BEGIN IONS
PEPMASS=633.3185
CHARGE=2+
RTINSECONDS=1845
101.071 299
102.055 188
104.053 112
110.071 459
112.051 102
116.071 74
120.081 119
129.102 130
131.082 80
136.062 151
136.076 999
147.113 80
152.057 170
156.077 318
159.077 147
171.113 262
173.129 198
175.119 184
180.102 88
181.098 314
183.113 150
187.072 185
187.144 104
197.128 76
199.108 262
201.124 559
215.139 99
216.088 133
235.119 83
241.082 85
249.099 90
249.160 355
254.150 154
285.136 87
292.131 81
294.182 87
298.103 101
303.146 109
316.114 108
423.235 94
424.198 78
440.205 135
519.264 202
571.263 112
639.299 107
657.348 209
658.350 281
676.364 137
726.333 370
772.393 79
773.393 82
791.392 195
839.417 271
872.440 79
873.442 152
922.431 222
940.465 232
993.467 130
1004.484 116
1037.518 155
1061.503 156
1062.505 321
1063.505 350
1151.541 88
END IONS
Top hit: DLPTISAQHFH
Match confidence: 99%
Next best: n/a
Modified residues: none
Molecular formula: C57H84N16O17
Calculated mass: 1264.6200 Da
Explained intensity: 30%
Cleavages seen: 8 of 10
Specificity: one end was not made by the enzyme
Matched peaks:
- 156.077: y(1)
- 303.146: y(2)
- 440.205: y(3)
- 639.299: y(5)
- 726.333: y(6)
- 839.417: y(7)
- 940.465: y(8)
- 1037.518: y(9)
- 519.264: y(9)^2+
- 285.136: y(2)-18
- 201.124: a(2)
- 424.198: internal-SAQH
- 101.071: imm. Q
- 110.071: imm. H
- 120.081: imm. F

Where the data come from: Proteins were digested with trypsin. Fragmentation used: HCD.